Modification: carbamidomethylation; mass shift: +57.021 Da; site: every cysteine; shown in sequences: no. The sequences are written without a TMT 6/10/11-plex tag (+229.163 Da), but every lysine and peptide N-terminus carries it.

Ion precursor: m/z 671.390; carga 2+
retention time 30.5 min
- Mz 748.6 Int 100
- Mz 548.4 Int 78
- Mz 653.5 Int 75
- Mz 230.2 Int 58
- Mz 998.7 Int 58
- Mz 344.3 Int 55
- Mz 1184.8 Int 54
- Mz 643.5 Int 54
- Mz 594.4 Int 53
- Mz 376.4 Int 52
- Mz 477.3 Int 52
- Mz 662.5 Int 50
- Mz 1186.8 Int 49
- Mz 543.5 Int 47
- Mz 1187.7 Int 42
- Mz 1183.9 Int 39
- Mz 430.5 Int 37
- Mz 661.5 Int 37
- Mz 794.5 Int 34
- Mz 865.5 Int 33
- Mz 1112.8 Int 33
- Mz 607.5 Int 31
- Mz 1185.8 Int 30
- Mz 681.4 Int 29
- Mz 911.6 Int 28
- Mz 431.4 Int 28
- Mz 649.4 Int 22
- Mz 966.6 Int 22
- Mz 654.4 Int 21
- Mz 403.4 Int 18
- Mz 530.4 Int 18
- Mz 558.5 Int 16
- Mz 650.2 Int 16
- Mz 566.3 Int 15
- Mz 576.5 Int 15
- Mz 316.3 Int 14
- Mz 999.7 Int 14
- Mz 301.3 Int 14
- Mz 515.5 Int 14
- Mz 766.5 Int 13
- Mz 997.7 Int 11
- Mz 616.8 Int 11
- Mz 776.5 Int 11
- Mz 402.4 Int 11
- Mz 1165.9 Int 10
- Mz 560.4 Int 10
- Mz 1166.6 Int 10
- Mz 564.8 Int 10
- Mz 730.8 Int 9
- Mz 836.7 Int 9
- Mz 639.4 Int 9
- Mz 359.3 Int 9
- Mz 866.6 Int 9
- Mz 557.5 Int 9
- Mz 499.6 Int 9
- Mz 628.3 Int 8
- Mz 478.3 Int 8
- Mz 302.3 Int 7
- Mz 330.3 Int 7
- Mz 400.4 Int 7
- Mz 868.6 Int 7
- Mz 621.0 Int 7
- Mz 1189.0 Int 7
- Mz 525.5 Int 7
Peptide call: NSYSIATK (prob. 99%)
Molecular formula: C54[13C]8H102N12[15N]2O18 | Calculated mass: 1340.7706 Da | Matched intensity: 49% | Backbone bonds with an ion: 7 of 7 | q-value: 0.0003 | Protein match: Adhesion G protein-coupled receptor F5 (Adgrf5, G5E8Q8) | Residues: 549-556 | Order taken from the database: none
Explained peaks: 376.4: y1 | 477.3: y2 | 548.4: y3 | 661.5: y4 | 748.6: y5 | 911.6: y6 | 998.7: y7 | 344.3: b1 | 594.4: b3 | 681.4: b4 | 794.5: b5 | 865.5: b6 | 966.6: b7 | 359.3: y1-NH3 | 530.4: y3-H2O | 576.5: b3-H2O | 776.5: b5-H2O | 316.3: a1 | 403.4: a2 | 566.3: a3 | 766.5: a5 | 662.5: parent-H2O++ | 478.3: y2 isotope | 866.6: b6 isotope | 999.7: y7 isotope

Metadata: organism=Mus musculus. Cross-sectional aging study of hearts from genetically diverse Diversity Outbred mice at 6, 12 and 18 months of age, combining transcriptome and TMT proteome data to find age-related changes and genetic loci modulating them. Ten mice of mixed age and sex were labelled per TMT 10-plex batch, and each batch was fractionated. Conditions of this sample: strain: Diversity Outbred; material: heart; mixed in run: 10 mice of ages 6, 12 and 18 months, both sexes. The proteins underwent trypsin digestion. MS2 spectra: CID, acquired on Orbitrap Fusion. MS2 resolution: low (0.5 m/z tolerance).